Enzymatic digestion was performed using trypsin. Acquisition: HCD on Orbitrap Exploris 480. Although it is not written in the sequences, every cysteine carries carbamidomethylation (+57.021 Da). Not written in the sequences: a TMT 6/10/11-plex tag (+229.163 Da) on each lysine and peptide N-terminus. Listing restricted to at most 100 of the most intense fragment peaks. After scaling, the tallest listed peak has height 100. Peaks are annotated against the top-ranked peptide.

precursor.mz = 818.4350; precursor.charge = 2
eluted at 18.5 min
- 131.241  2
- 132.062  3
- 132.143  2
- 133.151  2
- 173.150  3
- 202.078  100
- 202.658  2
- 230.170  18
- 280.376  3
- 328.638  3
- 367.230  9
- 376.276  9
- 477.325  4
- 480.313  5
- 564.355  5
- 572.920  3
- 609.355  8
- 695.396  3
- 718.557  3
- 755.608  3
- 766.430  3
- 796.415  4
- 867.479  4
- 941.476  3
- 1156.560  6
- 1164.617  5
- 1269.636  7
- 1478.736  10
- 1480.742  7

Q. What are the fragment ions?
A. y1 +K = 376.276; y2 +T = 477.325; y3 +S = 564.355; y4 +M = 695.396; y5 +A = 766.430; y6 +T = 867.479; y8 +EC = 1156.560; y9 +L = 1269.636; b1 +H = 367.230; b2 +L = 480.313; b3 +E = 609.355; b6 +CTA = 941.476; cleaved tag = 230.170

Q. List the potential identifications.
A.
1. HLECTAMSTK [firm, 99%]

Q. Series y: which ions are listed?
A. y1, y2, y3, y4, y5, y6, y8 and y9.

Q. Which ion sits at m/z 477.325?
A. m/z 477.325 is due to y2, that is, the last 2 residues (TK), charge 1+.

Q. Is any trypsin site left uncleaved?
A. The peptide contains none.

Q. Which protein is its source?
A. Cysteine--tRNA ligase (cysS, A0AAD0YYJ4, Chryseobacterium indologenes), residues 222 to 231 (shared; other genes: 1).